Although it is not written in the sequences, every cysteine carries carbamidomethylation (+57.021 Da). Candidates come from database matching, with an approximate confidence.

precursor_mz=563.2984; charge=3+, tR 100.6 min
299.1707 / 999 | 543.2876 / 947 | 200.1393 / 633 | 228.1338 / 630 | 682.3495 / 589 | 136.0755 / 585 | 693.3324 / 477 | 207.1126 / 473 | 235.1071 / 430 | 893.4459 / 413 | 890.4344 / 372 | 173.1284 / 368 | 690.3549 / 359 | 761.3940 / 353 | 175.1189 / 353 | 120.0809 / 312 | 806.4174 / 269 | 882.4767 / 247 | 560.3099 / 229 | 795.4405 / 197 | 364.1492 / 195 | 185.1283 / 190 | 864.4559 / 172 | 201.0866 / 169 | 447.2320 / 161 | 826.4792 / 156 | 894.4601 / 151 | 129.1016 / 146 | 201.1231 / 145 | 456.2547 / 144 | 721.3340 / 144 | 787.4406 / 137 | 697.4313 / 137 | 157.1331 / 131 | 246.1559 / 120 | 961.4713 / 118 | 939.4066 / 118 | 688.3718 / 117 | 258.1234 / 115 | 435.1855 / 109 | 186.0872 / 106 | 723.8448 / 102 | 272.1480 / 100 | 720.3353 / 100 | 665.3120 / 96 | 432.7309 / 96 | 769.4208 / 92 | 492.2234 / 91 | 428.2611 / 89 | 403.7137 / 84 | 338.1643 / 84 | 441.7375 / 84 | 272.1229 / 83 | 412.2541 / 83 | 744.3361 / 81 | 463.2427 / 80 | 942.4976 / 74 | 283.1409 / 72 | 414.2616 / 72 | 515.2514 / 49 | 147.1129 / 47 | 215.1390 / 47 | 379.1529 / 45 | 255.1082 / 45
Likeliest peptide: LRDAPELSLETCKR
Chance of being right: 99%
Also possible: none close
Formula: C70H122N22O24S
Theoretical neutral mass: 1686.8723 Da
Precursor error: +0.6 ppm
Matched intensity: 25%
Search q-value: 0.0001
Stretches of unproven order: L1-A4, P5-E6, E10-T11, C12-K13
What each peak is: 175.12 y1, 463.24 y3, 693.33 y5, 806.42 y6, 403.71 y6^2+, 893.45 y7, 447.23 y7^2+, 456.25 b4, 682.35 b6, 795.44 b7, 882.48 b8, 441.74 b8^2+, 338.16 y5-18^2+, 864.46 b8-18, 432.73 b8-18^2+, 428.26 a4

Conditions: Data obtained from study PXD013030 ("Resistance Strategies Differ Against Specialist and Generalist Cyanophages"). Proteins extracted in 2% SDC with sonication, reduced, alkylated and digested twice with trypsin, desalted on C18 tips; label-free reverse-phase nanoLC (180 min gradient) on a Q Exactive Plus, positive mode, top-10 HCD. Sample details: organism: Synechococcus; treatment: cyanophage infection. Digest: trypsin. The experiment used HCD for fragmentation.